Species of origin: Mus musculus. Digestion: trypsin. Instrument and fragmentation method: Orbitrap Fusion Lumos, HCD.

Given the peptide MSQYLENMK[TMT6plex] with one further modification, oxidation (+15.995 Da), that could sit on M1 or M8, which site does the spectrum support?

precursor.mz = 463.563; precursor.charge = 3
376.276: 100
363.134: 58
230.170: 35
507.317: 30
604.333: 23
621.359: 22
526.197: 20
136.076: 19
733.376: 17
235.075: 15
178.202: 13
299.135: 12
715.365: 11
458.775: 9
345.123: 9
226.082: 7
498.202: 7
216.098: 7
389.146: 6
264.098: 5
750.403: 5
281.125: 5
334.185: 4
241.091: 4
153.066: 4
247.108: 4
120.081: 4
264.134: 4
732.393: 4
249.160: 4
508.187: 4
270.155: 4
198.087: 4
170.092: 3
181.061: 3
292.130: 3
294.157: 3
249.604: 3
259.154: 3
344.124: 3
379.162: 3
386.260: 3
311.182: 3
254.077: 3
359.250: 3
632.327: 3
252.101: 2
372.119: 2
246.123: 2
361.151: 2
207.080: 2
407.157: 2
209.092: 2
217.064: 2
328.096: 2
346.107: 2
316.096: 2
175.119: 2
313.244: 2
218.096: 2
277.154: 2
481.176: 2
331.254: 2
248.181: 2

Take b3 at 363.134, y2 at 507.317 and y3 at 621.359: this evidence fits M1 and not M8. Site assignment: M1 (M[Oxidation]SQYLENMK[TMT6plex]).

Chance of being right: 99%
Fragment assignments: 376.276: y1; 363.134: b3; 230.170: cleaved tag; 507.317: y2; 604.333: y3-NH3; 621.359: y3; 526.197: b4; 136.076: imm. Y; 733.376: y4-NH3; 235.075: b2; 299.135: b3-CH4SO; 345.123: b3-H2O; 498.202: a4; 216.098: int. SQ; 750.403: y4; 264.134: int. QY-CO; 732.393: y4-H2O; 249.160: int. YL-CO; 508.187: b4-H2O; 198.087: int. SQ-H2O; 292.130: int. QY; 379.162: int. SQY; 311.182: y3^2+; 359.250: y1-NH3; 361.151: int. SQY-H2O; 207.080: a2; 217.064: b2-H2O; 346.107: b3-NH3; 277.154: int. YL